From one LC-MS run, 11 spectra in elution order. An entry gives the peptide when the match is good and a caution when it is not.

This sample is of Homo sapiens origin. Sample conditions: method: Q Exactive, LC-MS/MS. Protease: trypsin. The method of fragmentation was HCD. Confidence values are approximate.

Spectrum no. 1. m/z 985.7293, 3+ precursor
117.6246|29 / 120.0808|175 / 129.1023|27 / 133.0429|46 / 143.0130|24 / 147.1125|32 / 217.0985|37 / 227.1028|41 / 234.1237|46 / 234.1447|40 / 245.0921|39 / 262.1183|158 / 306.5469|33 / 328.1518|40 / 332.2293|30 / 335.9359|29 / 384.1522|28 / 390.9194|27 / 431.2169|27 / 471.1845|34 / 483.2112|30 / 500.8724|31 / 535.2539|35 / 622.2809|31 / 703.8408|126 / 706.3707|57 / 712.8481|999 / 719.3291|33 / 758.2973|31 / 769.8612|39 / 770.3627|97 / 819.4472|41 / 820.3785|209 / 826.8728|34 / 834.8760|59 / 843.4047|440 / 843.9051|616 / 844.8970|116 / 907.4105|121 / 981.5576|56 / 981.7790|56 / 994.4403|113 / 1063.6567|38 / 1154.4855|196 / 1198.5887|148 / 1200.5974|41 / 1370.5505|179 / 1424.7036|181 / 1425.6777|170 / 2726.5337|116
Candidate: SSSSASSEASETC(cam)QSVSEC(cam)SSPTSDWSK (good)
Error: -0.2 ppm | Bond coverage: 9 of 27 | Protein match: Protein MTSS 2 (MTSS2, Q765P7)
Fragment matches: y1-18 129.1023, Imm-C(cam) 133.0429, y1 147.1125, y2 234.1447, y4 535.2539, y5 622.2809, y7 820.3785, y8 907.4105, y9 994.4403, y10 1154.4855, y12 1370.5505

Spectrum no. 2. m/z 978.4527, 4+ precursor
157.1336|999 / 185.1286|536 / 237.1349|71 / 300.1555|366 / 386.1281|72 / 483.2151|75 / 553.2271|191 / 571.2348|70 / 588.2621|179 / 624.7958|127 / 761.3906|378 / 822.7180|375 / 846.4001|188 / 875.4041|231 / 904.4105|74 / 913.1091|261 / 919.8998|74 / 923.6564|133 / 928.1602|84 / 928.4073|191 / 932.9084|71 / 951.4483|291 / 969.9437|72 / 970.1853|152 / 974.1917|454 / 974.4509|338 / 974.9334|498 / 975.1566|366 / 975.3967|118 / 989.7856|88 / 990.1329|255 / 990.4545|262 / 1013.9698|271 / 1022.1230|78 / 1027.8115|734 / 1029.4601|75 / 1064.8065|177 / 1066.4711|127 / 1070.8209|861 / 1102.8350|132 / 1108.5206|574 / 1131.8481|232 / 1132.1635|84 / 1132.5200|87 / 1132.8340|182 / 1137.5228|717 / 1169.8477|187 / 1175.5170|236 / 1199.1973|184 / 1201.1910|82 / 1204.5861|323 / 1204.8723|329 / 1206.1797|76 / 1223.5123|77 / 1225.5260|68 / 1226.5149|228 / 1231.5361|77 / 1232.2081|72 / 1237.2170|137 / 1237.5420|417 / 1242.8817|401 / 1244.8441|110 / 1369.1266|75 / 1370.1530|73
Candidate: ALDSNSLENDDLSAPGREPGHFNPESREDTRGGNEK (good)
Error: +1.7 ppm | Bond coverage: 15 of 35 | Protein match: Leucine-rich repeat flightless-interacting protein 1 (LRRFIP1, Q32MZ4)
Fragment matches: a2 157.1336, b2 185.1286, b3 300.1555, b5-18 483.2151, b6-17 571.2348, b6 588.2621, y11^2 624.7958, y7 761.3906, y22^3 822.7180, y23^3 846.4001, y24^3 875.4041, y25^3 913.1091, y16-17^2 928.4073, y26^3 951.4483, parent-17^4 974.1917, parent-17^4 13C 974.4509, y27^3 989.7856, y18^2 1013.9698, y28^3 1027.8115, y29^3 1070.8209, y30^3 1108.5206, y31^3 1137.5228, y34^3 1242.8817

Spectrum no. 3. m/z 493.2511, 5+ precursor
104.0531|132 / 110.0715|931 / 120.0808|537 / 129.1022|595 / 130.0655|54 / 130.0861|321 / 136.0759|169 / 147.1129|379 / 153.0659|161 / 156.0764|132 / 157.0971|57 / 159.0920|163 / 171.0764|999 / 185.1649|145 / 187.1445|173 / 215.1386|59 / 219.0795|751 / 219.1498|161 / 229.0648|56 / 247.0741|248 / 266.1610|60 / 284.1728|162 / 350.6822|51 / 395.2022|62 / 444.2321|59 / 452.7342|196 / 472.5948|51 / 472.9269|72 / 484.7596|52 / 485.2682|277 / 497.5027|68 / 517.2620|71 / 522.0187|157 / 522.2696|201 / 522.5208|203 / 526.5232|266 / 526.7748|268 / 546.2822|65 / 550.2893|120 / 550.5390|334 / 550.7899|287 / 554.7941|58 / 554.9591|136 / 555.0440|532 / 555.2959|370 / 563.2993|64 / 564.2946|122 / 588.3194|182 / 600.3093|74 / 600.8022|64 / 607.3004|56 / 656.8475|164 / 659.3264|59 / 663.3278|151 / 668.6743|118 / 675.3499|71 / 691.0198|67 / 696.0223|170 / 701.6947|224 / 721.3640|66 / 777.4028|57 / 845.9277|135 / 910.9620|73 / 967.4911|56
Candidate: DMIVMRDSFGIRHPSGHLEHK (good)
Error: +3.4 ppm | Bond coverage: 6 of 20 | Protein match: Alpha-aminoadipic semialdehyde synthase, mitochondrial (AASS, Q9UDR5)
Fragment matches: Imm-M 104.0531, Imm-H 110.0715, Imm-F 120.0808, y1-18 129.1022, y1-17 130.0861, y1 147.1129, a2 219.0795, b2-18 229.0648, b2 247.0741, y2-18 266.1610, y2 284.1728, y3-18 395.2022, y8^2 452.7342, y17^3 668.6743, y12-18^2 675.3499, y18^3 701.6947

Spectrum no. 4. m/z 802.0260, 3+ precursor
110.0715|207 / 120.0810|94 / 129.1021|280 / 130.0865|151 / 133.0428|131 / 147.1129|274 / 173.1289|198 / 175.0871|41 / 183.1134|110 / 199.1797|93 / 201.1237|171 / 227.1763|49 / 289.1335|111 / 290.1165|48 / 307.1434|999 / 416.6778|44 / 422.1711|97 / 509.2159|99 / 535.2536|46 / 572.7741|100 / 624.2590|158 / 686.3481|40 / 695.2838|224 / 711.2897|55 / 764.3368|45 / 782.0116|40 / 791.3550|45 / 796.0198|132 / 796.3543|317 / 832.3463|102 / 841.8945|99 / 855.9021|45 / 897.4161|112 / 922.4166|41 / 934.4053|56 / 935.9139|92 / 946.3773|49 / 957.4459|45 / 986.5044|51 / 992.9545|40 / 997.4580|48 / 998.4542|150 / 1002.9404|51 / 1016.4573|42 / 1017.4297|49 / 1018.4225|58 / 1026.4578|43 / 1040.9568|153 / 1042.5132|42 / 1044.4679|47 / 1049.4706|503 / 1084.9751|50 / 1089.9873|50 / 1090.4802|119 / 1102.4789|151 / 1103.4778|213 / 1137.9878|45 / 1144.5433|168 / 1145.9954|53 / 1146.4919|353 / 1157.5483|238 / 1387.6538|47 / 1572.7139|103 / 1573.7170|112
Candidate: LSAEERWLGDTEANHC(cam)LDC(cam)K (firm)
Error: -0.9 ppm | Bond coverage: 12 of 19 | Protein match: FYVE and coiled-coil domain-containing protein 1 (FYCO1, Q9BQS8)
Fragment matches: Imm-H 110.0715, y1-18 129.1021, y1-17 130.0865, Imm-C(cam) 133.0428, y1 147.1129, a2 173.1289, b2-18 183.1134, b2 201.1237, y2-18 289.1335, y2-17 290.1165, y2 307.1434, y6^2 416.6778, y3 422.1711, y8^2 509.2159, y4 535.2536, y10^2 624.2590, b6 686.3481, y5 695.2838, y19^3 764.3368, parent-18^3 796.0198, parent-17^3 796.3543, y6 832.3463, y7 946.3773, y8 1017.4297, b18-17^2 1040.9568, b18^2 1049.4706, y18^2 1102.4789, y19^2 1145.9954, b10 1157.5483, b12 1387.6538, b14 1572.7139, b14 13C 1573.7170

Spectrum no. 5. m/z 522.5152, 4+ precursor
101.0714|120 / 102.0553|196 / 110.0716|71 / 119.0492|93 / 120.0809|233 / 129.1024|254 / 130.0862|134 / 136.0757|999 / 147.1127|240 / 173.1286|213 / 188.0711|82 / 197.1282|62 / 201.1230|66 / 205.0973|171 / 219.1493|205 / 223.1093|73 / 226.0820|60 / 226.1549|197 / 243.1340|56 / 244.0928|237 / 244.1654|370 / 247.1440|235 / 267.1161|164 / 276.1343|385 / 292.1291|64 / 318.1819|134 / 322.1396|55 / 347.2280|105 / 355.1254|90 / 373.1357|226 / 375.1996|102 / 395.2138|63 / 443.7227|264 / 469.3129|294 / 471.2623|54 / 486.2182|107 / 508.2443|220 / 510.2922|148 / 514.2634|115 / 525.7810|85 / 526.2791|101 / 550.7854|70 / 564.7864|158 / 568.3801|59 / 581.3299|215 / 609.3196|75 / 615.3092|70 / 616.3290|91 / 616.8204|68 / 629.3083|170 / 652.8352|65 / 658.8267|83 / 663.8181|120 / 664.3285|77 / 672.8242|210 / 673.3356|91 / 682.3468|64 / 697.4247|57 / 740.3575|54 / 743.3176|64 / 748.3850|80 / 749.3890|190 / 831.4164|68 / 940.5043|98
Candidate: NEELEQLYQDQEVPKPK (firm)
Error: +4.7 ppm | Bond coverage: 10 of 16 | Protein match: Pyridoxine-5'-phosphate oxidase (PNPO, Q9NVS9)
Fragment matches: Imm-Q 101.0714, Imm-E 102.0553, y1-18 129.1024, y1-17 130.0862, Imm-Y 136.0757, y1 147.1127, b2-18 226.0820, y2-18 226.1549, b2 244.0928, y2 244.1654, b3-18 355.1254, b3 373.1357, y4 469.3129, b4 486.2182, y9-18^2 525.7810, y9-17^2 526.2791, y5 568.3801, y6 697.4247, b6 743.3176, y8 940.5043

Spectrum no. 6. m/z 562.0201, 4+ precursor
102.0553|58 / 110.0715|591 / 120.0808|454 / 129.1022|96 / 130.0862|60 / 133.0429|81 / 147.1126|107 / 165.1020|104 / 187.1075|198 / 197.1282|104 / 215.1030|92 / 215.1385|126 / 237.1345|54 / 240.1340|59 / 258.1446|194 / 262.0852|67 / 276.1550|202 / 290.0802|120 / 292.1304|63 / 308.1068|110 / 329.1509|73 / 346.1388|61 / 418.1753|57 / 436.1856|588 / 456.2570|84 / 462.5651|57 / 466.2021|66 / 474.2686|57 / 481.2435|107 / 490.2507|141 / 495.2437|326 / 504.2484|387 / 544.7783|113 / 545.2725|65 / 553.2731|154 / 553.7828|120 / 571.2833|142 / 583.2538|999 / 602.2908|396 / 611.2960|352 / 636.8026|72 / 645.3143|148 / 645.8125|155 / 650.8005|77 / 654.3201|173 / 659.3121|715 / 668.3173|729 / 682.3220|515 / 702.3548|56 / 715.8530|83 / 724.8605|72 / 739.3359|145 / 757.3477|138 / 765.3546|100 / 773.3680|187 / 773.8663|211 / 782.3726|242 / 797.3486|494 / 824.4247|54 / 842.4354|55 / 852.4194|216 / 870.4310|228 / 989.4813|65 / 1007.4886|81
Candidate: ELGRN(deam)GEIHVDNIDVFC(cam)EK (firm)
Error: +1.4 ppm | Bond coverage: 14 of 18 | Protein match: Probable imidazolonepropionase (AMDHD1, Q96NU7)
Fragment matches: a1 102.0553, Imm-H 110.0715, Imm-F 120.0808, y1-18 129.1022, y1-17 130.0862, Imm-C(cam) 133.0429, y1 147.1126, internal VD-28 187.1075, internal VD 215.1030, a2 215.1385, internal HV 237.1345, y2-18 258.1446, internal C(cam)E-28 262.0852, y2 276.1550, internal C(cam)E 290.0802, y4^2 292.1304, internal FC(cam) 308.1068, y3-18 418.1753, y3 436.1856, b4 456.2570, internal HVDN 466.2021, b9-18^2 495.2437, b9^2 504.2484, b10-18^2 544.7783, b10-17^2 545.2725, b5-18 553.2731, b10^2 553.7828, b5 571.2833, y4 583.2538, b11-18^2 602.2908, b11^2 611.2960, b12-18^2 659.3121, b12^2 668.3173, y5 682.3220, b13-18^2 715.8530, b13^2 724.8605, b7-18 739.3359, b7 757.3477, b14-18^2 773.3680, b14-17^2 773.8663, b14^2 782.3726, y6 797.3486, a8 842.4354, b8-18 852.4194, b8 870.4310, b9-18 989.4813, b9 1007.4886

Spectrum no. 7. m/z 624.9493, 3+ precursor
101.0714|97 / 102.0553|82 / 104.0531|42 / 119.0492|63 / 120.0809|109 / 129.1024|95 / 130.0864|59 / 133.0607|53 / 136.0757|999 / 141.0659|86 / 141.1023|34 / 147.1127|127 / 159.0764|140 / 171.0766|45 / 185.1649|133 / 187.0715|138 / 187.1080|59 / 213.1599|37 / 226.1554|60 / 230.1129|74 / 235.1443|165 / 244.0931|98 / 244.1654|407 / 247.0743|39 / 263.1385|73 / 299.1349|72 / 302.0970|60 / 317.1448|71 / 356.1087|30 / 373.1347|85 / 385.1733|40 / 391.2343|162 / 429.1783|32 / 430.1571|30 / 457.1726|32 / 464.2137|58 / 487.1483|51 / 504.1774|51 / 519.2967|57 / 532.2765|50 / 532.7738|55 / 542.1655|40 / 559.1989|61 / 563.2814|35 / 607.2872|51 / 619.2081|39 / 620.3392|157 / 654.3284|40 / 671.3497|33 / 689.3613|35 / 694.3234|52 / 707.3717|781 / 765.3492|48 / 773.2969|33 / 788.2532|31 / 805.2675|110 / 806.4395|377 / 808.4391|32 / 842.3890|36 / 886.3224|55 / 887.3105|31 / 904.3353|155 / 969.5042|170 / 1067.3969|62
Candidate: GEDQEMDVYVSTQFPK (firm)
Error: +0.7 ppm | Bond coverage: 13 of 15 | Protein match: Aldehyde oxidase (AOX1, Q06278)
Fragment matches: Imm-Q 101.0714, Imm-E 102.0553, Imm-M 104.0531, Imm-F 120.0809, y1-18 129.1024, y1-17 130.0864, Imm-Y 136.0757, y1 147.1127, a2 159.0764, b2 187.0715, internal VS 187.1080, y2-18 226.1554, internal TQ 230.1129, internal VY-28 235.1443, internal DQ 244.0931, y2 244.1654, internal MD 247.0743, internal VY 263.1385, internal STQ-18 299.1349, b3 302.0970, internal STQ 317.1448, internal EDQ 373.1347, y3 391.2343, b4 430.1571, internal STQF 464.2137, internal DQEM 504.1774, y4 519.2967, b5 559.1989, y5 620.3392, y6-18 689.3613, y6 707.3717, b7 805.2675, y7 806.4395, b8-18 886.3224, b8-17 887.3105, b8 904.3353, y8 969.5042, b9 1067.3969

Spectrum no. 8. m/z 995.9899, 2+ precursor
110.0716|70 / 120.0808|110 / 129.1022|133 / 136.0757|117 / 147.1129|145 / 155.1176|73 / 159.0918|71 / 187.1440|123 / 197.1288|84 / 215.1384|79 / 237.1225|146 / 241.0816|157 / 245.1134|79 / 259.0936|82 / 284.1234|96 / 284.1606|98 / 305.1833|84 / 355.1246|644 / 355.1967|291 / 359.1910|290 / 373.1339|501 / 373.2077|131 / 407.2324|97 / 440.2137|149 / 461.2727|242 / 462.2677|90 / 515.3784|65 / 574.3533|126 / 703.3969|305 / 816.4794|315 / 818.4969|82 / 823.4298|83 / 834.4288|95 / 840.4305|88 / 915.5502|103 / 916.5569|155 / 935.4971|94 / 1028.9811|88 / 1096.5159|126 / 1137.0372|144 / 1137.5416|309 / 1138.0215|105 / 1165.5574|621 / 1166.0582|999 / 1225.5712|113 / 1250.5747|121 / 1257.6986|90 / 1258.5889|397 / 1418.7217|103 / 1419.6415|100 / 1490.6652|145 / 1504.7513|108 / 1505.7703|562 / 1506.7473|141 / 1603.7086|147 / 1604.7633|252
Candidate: EENISC(cam)DN(deam)LVLEINSLK (good)
Error: +4.4 ppm | Bond coverage: 10 of 16 | Protein match: Translation initiation factor eIF2B subunit epsilon (EIF2B5, Q13144)
Fragment matches: y1-18 129.1022, y1 147.1129, b2-18 241.0816, b2 259.0936, b3-18 355.1246, b3 373.1339, y4 461.2727, y5 574.3533, y6 703.3969, y7 816.4794, y8 915.5502, y12 1418.7217, y13 1505.7703

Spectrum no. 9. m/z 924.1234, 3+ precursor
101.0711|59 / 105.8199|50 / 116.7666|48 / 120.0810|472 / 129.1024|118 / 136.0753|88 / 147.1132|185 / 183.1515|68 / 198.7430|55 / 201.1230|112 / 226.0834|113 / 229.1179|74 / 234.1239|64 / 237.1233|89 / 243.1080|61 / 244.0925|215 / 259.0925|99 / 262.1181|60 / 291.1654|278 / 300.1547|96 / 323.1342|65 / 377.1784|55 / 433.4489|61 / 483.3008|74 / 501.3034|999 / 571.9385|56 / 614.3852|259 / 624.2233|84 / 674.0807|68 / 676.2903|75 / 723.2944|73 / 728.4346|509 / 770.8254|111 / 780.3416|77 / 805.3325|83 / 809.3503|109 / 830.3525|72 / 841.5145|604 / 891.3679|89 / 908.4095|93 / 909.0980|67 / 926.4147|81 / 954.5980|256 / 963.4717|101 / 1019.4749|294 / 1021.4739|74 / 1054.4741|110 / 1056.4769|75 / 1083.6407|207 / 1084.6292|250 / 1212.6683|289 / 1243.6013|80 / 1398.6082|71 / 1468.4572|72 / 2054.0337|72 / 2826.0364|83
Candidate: QPNEN(deam)GVSVQNENFEEIINLPIGSK (fair); else QPN(deam)ENGVSVQNENFEEIINLPIGSK (speculative); else Q(deam)PNENGVSVQNENFEEIINLPIGSK (speculative)
Localization is not certain.
Protein match: Ensconsin (MAP7, Q14244)
Fragment matches for the first candidate: a1 101.0711, Imm-F 120.0810, y1-18 129.1024, y1 147.1132, internal NE-18 226.0834, internal NF-28 234.1239, internal QN 243.1080, internal NE 244.0925, internal EE 259.0925, internal NF 262.1181, y3 291.1654, b3-17 323.1342, y5-18 483.3008, y5 501.3034, y6 614.3852, b6-17 624.2233, b7-17 723.2944, y7 728.4346, b8-18 809.3503, y8 841.5145, b9-18 908.4095, b9 926.4147, y9 954.5980, b10 1054.4741, y10 1083.6407, y11 1212.6683

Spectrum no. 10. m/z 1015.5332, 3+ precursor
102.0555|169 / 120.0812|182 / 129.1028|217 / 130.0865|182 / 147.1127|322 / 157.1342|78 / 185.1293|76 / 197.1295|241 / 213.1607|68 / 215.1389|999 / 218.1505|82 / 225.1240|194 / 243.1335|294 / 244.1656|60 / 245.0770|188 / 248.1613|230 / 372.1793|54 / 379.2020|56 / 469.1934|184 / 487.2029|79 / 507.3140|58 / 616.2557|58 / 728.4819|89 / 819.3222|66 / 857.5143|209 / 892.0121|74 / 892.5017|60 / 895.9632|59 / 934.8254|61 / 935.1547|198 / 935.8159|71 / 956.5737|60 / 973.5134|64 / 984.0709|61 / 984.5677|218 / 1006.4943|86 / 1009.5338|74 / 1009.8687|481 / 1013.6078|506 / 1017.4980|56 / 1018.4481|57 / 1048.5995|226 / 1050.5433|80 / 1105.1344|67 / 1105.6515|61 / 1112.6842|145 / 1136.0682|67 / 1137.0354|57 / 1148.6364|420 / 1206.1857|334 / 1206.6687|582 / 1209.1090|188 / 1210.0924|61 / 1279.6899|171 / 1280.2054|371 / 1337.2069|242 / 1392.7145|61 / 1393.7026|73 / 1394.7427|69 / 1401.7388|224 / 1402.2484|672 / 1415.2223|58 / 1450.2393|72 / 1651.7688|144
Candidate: EIEDFDSLEALRLEGNTVGVEAARVIAK (firm)
Error: -1.6 ppm | Bond coverage: 16 of 27 | Protein match: Ran GTPase-activating protein 1 (RANGAP1, P46060)
Fragment matches: a1 102.0555, Imm-F 120.0812, y1-18 129.1028, y1-17 130.0865, y1 147.1127, internal AL-28 157.1342, internal AL 185.1293, internal VI 213.1607, a2 215.1389, y2 218.1505, b2-18 225.1240, b2 243.1335, internal ED 245.0770, b3 372.1793, b4-18 469.1934, b4 487.2029, y10^2 507.3140, b5-18 616.2557, y7 728.4819, y8 857.5143, y17^2 892.0121, y26^3 934.8254, y26^3 13C 935.1547, y9 956.5737, y19^2 984.0709, parent-18^3 1009.5338, parent-17^3 1009.8687, y10 1013.6078, y20^2 1048.5995, y21^2 1105.1344, y11 1112.6842, y22^2 1148.6364, y23^2 1206.1857, y24^2 1279.6899, y25^2 1337.2069, y26-18^2 1392.7145, y26^2 1401.7388, y26^2 13C 1402.2484

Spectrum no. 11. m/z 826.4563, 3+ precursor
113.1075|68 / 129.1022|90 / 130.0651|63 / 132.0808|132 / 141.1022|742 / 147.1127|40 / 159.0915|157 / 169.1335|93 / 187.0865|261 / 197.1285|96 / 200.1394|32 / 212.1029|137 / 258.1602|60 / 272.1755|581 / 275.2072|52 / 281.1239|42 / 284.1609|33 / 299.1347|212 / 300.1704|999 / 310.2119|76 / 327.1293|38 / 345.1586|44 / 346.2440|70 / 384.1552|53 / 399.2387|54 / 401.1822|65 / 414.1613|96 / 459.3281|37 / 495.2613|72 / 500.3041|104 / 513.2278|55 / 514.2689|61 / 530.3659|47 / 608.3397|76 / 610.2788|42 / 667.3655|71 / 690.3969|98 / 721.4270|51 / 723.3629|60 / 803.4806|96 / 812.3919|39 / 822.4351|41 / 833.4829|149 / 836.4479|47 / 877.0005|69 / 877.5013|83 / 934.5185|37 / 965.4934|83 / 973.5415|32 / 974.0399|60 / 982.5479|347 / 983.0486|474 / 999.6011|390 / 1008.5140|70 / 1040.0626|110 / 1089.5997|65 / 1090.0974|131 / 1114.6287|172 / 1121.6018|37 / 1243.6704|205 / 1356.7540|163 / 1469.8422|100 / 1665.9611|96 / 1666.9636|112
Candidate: LWVDPNSPVLLEDPVLC(cam)ALAKK (firm)
Error: +2.9 ppm | Bond coverage: 17 of 21 | Protein match: Aldo-keto reductase family 1 member C4 (AKR1C4, P17516)
Fragment matches: y1-18 129.1022, y1 147.1127, Imm-W 159.0915, internal PV-28 169.1335, internal PV 197.1285, internal AK 200.1394, internal PN 212.1029, a2 272.1755, y2 275.2072, internal PNS-18 281.1239, internal SPV 284.1609, internal PNS 299.1347, b2 300.1704, internal PVL 310.2119, internal DPN 327.1293, internal LC(cam)A 345.1586, y3 346.2440, b3 399.2387, internal WVD 401.1822, internal DPNS 414.1613, y4 459.3281, y9^2 500.3041, b4 514.2689, y5 530.3659, internal PNSPVL 608.3397, internal PVLLED 667.3655, y6 690.3969, y7 803.4806, b7 812.3919, y15^2 833.4829, y16^2 877.0005, y16^2 13C 877.5013, y18-18^2 973.5415, y18-17^2 974.0399, y18^2 982.5479, y18^2 13C 983.0486, y9 999.6011, b9 1008.5140, y19^2 1040.0626, y20^2 1089.5997, y20^2 13C 1090.0974, y10 1114.6287, b10 1121.6018, y11 1243.6704, y12 1356.7540, y13 1469.8422, y15 1665.9611, y15 13C 1666.9636